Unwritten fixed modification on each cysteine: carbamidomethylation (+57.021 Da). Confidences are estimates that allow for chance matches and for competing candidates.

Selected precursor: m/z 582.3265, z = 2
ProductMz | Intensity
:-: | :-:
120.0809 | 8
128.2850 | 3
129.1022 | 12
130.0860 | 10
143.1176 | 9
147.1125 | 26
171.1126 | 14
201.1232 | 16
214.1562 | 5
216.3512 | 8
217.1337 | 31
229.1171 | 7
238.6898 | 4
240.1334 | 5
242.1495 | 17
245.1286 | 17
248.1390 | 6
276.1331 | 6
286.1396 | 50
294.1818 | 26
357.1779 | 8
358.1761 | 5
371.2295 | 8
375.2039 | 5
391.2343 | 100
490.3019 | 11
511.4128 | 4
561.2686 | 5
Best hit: LGDLQFVPFK - confident, 99%
PTMs: none
Theoretical neutral mass: 1162.6386 Da
Intensity explained: 90%
Backbone bonds with an ion: 6 of 9
Source protein: O-antigen chain length determinant (wzz, B4F1Q0)
Protein positions: 315-324
Assignments: [(120.0809, "F immonium"), (129.1022, "y1-H2O"), (130.0860, "y1-NH3"), (143.1176, "a2"), (147.1125, "y1"), (171.1126, "b2"), (201.1232, "DL-CO internal"), (214.1562, "LQ-CO internal"), (217.1337, "PF-CO internal"), (229.1171, "DL internal"), (242.1495, "LQ internal"), (245.1286, "PF internal"), (248.1390, "QF-CO internal"), (276.1331, "QF internal"), (286.1396, "b3"), (294.1818, "y2"), (357.1779, "DLQ internal"), (375.2039, "QFV internal"), (391.2343, "y3"), (490.3019, "y4")]

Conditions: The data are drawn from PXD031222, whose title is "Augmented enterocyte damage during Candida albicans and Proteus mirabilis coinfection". The study's record names Candida albicans and Proteus mirabilis HI4320. Experimental condition: strain: HI4320; medium: KBM cell culture medium; treatment: none (unconditioned medium); time: 5 h. The protease used was trypsin. Instrument: Q Exactive HF.